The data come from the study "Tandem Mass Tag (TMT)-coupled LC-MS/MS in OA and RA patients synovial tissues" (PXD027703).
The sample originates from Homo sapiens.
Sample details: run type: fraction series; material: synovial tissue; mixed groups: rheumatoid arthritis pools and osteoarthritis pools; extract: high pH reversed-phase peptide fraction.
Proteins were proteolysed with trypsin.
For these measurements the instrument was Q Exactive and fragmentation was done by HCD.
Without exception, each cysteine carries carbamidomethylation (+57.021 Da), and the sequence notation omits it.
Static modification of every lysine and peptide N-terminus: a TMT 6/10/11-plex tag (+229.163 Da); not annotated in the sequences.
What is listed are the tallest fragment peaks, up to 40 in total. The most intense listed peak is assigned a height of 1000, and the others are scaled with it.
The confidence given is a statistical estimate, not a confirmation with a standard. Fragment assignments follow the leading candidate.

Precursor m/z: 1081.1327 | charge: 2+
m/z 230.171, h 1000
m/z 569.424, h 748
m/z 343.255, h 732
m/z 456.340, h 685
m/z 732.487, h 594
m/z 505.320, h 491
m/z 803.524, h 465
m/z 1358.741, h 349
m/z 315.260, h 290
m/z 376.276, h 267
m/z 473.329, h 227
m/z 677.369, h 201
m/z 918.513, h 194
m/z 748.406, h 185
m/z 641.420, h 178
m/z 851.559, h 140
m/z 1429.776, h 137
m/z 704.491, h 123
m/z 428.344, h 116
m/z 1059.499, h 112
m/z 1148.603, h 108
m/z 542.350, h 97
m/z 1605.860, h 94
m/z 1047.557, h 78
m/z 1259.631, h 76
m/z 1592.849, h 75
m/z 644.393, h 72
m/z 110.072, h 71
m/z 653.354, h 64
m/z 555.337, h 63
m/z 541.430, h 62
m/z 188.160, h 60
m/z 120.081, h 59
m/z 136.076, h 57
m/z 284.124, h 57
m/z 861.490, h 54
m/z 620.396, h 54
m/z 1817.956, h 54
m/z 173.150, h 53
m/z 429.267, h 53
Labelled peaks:
376.28 y_1
505.32 y_2
677.37 y_4
748.41 y_5
861.49 y_6
918.51 y_7
1047.56 y_8
1148.60 y_9
1358.74 y_11
1429.78 y_12
1592.85 y_13
343.26 b_1
456.34 b_2
569.42 b_3
732.49 b_4
803.52 b_5
315.26 a_1
428.34 a_2
541.43 a_3
704.49 a_4
136.08 Y immonium
230.17 cleaved tag
Hits:
#1 LILYAPLTEGLAGDEK (0.99)
Modified residues: only the fixed ones
Elemental formula: C94[13C]8H167N19[15N]2O29
Monoisotopic mass: 2160.2448 Da
Explained intensity: 82%
Bonds covered: 13 of 15
Source protein: Collagen alpha-1(XIV) chain (COL14A1, Q05707)
Location: 473-488
Organism: Homo sapiens
Termini: one end was not made by the enzyme
Order taken from the database: P6-L7, G13-D14